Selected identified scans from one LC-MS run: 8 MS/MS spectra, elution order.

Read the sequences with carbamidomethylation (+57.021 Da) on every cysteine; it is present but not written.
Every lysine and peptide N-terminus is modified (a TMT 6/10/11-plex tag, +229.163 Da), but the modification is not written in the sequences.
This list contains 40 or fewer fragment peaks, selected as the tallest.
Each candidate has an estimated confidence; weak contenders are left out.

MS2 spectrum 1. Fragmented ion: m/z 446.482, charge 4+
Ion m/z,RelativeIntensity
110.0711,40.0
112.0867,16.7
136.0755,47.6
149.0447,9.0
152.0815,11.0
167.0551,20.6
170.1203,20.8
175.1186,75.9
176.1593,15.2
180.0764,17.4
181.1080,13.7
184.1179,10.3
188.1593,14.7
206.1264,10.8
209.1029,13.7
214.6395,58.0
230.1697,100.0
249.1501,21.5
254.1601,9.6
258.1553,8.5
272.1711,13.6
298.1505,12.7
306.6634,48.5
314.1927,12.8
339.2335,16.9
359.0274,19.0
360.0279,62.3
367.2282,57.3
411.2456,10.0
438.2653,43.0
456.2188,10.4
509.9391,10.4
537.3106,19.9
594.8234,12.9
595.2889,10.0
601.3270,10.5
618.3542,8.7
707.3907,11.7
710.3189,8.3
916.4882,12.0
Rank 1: HAYKDDS(+79.97)PRR (0.99)
Formula: C68[13C]8H122N21[15N]2O24P; Source protein: A-kinase anchor protein 17A (AKAP17A, Q02040); Position in protein: 627-636
Matched peaks:
230.1697: whole tag
175.1186: y1
214.6395: y3 2+
367.2282: b1
306.6634: y5-H3PO4 2+
136.0755: imm(Y)
438.2653: b2
110.0711: imm(H)
249.1501: y4-H3PO4 2+
537.3106: b5 2+
339.2335: a1
112.0867: imm(R-NH3)
594.8234: b6 2+
314.1927: y2-NH3
707.3907: internal AYKD
206.1264: y3-NH3 2+
601.3270: b3
184.1179: b1 2+
411.2456: y3-NH3
254.1601: internal PR

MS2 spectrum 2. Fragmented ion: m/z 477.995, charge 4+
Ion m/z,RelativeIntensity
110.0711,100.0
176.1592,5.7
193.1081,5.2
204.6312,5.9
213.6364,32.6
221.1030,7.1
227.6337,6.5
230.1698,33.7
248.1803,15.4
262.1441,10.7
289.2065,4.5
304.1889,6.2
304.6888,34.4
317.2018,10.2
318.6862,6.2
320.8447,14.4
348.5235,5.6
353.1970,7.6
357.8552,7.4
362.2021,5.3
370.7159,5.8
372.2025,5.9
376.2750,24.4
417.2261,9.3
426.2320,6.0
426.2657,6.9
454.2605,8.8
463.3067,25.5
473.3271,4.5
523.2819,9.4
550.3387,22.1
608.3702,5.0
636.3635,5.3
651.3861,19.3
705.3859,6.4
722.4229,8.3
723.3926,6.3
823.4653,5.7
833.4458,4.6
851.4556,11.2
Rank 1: SHS(+79.97)LSQHTATSSK (0.99)
Formula: C71[13C]8H132N21[15N]2O29P; Source protein: Nuclear pore complex protein Nup153 (NUP153, P49790); Position in protein: 215-227
Matched peaks:
110.0711: imm(H)
230.1698: whole tag
463.3067: y2
376.2750: y1
550.3387: y3
651.3861: y4
320.8447: y7 3+
851.4556: b6-H3PO4
262.1441: b3-H3PO4 2+
317.2018: b1
523.2819: b3-H3PO4
454.2605: b2
722.4229: y5
426.2657: a2
227.6337: b2 2+
723.3926: b5-H3PO4
318.6862: b4-H3PO4 2+
426.2320: b6-H3PO4 2+
823.4653: y6
362.2021: b5-H3PO4 2+
636.3635: b4-H3PO4
289.2065: a1

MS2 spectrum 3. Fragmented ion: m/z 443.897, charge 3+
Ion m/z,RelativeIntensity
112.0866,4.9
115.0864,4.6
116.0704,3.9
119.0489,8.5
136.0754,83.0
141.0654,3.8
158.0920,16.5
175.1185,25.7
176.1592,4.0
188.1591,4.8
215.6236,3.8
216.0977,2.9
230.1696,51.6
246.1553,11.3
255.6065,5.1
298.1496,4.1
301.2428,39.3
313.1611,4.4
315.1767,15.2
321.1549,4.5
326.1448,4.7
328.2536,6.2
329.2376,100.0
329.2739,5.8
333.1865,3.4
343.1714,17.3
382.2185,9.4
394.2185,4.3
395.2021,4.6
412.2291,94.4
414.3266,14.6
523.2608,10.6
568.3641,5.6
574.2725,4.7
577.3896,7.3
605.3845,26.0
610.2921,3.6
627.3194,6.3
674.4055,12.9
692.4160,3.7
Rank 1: VIYSQPS(+79.97)AR (0.95)
Formula: C53[13C]4H94N14[15N]O19P; Source protein: Junctional adhesion molecule A (F11R, Q9Y624); Position in protein: 278-286
Matched peaks:
329.2376: b1
412.2291: y4-H3PO4
136.0754: imm(Y)
230.1696: whole tag
301.2428: a1
605.3845: b3
175.1185: y1
158.0920: y1-NH3
315.1767: y3-H3PO4
414.3266: a2
674.4055: b4-H2O
246.1553: y2
577.3896: a3
627.3194: y6-H3PO4
255.6065: y4 2+
112.0866: imm(R-NH3)
692.4160: b4
216.0977: internal SQ

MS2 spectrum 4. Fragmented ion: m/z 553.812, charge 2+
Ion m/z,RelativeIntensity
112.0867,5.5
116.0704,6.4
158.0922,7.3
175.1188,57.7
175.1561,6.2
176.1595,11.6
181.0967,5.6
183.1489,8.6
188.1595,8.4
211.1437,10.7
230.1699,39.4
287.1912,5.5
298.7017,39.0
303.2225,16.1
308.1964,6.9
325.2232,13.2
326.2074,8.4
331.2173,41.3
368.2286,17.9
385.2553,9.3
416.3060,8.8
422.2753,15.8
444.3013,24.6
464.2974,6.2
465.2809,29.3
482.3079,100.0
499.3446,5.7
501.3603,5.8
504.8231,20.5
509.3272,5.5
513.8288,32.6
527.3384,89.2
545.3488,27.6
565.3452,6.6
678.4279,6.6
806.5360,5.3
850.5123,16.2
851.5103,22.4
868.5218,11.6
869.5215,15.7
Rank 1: TLT(+79.97)PPLR (0.99)
Formula: C44[13C]4H85N11[15N]O15P; Source protein: Zinc finger CCCH domain-containing protein 13 (ZC3H13, Q5T200); Position in protein: 362-368
Matched peaks:
482.3079: y4
527.3384: b3-H3PO4
175.1188: y1
331.2173: b1
230.1699: whole tag
465.2809: y4-NH3
444.3013: b2
504.8231: precursor-H3PO4 2+
368.2286: y3-NH3
303.2225: a1
211.1437: internal PL
385.2553: y3
416.3060: a2
183.1489: internal PL-CO
158.0922: y1-NH3
308.1964: internal PPL
678.4279: y6-H3PO4
565.3452: y5-H3PO4
464.2974: y4-H2O
112.0867: imm(R-NH3)

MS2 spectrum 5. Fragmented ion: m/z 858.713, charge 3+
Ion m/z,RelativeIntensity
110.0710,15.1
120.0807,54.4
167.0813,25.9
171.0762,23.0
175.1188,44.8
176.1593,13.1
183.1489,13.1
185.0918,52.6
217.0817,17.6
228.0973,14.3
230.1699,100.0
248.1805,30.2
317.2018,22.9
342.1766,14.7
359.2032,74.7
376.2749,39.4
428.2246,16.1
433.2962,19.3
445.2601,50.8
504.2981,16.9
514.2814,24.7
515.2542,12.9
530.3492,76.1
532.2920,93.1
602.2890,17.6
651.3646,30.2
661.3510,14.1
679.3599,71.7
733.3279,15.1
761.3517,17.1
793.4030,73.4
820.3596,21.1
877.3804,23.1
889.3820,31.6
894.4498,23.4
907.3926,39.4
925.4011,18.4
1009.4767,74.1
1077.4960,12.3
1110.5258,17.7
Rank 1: SQSFNTDTTTSGISSMSSS(+79.97)PSR (0.95)
Formula: C97[13C]4H166N28[15N]O45PS; Source protein: Rapamycin-insensitive companion of mTOR (RICTOR, Q6R327); Position in protein: 1217-1238
Matched peaks:
230.1699: whole tag
532.2920: b3
359.2032: y3
1009.4767: b7
793.4030: b5
679.3599: b4
120.0807: imm(F)
185.0918: internal PS
445.2601: b2
175.1188: y1
907.3926: y9-H3PO4
651.3646: a4
167.0813: internal PS-H2O
514.2814: b3-H2O
894.4498: b6
317.2018: b1
820.3596: y8-H3PO4
1110.5258: b8
217.0817: internal TD
602.2890: y6-H3PO4
504.2981: a3
428.2246: y4-H3PO4
733.3279: y7-H3PO4
342.1766: y3-NH3
661.3510: b4-H2O
515.2542: y5-H3PO4
1077.4960: y11-H3PO4

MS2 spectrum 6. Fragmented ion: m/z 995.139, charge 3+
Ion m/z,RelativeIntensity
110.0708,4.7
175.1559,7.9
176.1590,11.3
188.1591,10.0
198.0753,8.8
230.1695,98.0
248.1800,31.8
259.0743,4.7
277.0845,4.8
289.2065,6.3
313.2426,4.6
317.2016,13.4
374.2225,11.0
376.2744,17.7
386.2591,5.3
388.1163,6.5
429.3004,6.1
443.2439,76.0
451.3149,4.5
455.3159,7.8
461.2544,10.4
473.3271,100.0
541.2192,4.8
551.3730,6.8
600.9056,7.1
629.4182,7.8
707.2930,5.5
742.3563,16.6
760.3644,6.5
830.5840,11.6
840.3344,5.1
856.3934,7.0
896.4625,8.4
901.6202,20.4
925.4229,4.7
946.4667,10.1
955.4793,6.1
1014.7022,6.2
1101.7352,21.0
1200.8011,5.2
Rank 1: SGS(+79.97)PSDNS(+79.97)GAEEM(+15.99)EVSLAKPK (0.98)
Formula: C110[13C]12H204N27[15N]3O49P2S; Source protein: RAC-alpha serine/threonine-protein kinase (AKT1, P31749); Position in protein: 122-142
Matched peaks:
473.3271: y2
230.1695: whole tag
443.2439: b3-H3PO4
1101.7352: y6
901.6202: y4
376.2744: y1
742.3563: b6-H3PO4
317.2016: b1
830.5840: y3
374.2225: b2
455.3159: y2-H2O
629.4182: internal SLAK
600.9056: y7 2+
856.3934: b7-H3PO4
551.3730: y6 2+
289.2065: a1
1014.7022: y5
429.3004: internal AK
707.2930: b5-H2O
1200.8011: y7
840.3344: b6
277.0845: internal EM(+15.99)
541.2192: b3
259.0743: internal EM(+15.99)-H2O
451.3149: y4 2+

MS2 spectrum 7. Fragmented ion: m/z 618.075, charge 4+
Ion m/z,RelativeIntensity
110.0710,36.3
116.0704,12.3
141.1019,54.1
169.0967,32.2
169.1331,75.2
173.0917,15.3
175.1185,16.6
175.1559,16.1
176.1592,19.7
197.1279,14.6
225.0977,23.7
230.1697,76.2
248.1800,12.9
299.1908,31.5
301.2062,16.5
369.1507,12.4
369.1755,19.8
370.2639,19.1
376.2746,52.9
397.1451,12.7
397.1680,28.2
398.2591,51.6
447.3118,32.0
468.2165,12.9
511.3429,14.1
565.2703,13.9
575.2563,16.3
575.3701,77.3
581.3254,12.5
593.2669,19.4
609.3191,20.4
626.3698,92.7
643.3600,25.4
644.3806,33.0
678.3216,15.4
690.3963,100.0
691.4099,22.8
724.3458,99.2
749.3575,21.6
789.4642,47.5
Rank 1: S(+79.97)VIDPVPAPVGDSHVDGAAK (0.90)
Formula: C100[13C]8H176N25[15N]2O36P; Source protein: Serine/threonine-protein kinase PAK 2 (PAK2, Q13177); Position in protein: 197-216
Matched peaks:
690.3963: y5
724.3458: b4
626.3698: b4-H3PO4
575.3701: y4
230.1697: whole tag
169.1331: internal PV-CO
141.1019: internal PA-CO
376.2746: y1
398.2591: b2-H3PO4
789.4642: y6
110.0710: imm(H)
169.0967: internal PA
447.3118: y2
397.1680: b1
225.0977: internal SH
609.3191: b3
369.1755: a1
593.2669: internal PVGDSH
197.1279: internal PV
511.3429: b3-H3PO4
397.1451: internal GDSH
581.3254: a3

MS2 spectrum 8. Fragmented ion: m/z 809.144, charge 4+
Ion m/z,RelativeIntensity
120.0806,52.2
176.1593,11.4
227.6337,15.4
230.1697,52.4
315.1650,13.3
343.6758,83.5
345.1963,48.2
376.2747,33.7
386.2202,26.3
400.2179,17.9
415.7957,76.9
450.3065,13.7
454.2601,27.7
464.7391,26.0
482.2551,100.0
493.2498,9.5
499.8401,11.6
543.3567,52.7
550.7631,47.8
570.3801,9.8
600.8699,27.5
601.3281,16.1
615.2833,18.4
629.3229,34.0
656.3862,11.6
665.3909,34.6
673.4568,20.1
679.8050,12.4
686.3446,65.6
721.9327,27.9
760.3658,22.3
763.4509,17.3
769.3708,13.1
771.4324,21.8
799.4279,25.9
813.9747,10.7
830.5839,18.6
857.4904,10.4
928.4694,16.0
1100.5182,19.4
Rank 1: DHFGLEGDEESTM(+15.99)LEDSVS(+79.97)PKK (0.99)
Formula: C127[13C]12H221N29[15N]3O51PS; Source protein: Talin-1 (TLN1, Q9Y490); Position in protein: 407-428
Matched peaks:
482.2551: b2
343.6758: b4 2+
415.7957: y3 2+
686.3446: b4
543.3567: y6-H3PO4 2+
230.1697: whole tag
120.0806: imm(F)
345.1963: b1
550.7631: b8 2+
665.3909: y8-H3PO4 2+
629.3229: b3
376.2747: y1
721.9327: y9-H3PO4 2+
454.2601: a2
600.8699: y7-H3PO4 2+
464.7391: b6 2+
799.4279: b5
771.4324: a5
1100.5182: b8
830.5839: y3
615.2833: b9 2+
400.2179: b5 2+
601.3281: a3
928.4694: b6
450.3065: y4-H3PO4 2+
315.1650: b3 2+
769.3708: y16 3+
679.8050: b10 2+
499.8401: y5-H3PO4 2+
493.2498: b7 2+

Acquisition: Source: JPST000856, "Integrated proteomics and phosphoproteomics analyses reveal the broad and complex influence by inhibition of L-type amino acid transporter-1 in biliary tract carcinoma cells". Material from Homo sapiens was analysed. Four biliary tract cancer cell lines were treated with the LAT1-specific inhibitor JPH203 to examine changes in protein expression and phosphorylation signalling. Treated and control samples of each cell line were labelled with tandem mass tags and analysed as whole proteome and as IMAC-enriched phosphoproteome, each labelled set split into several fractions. Digestion enzyme: trypsin. Spectrometer: Q Exactive.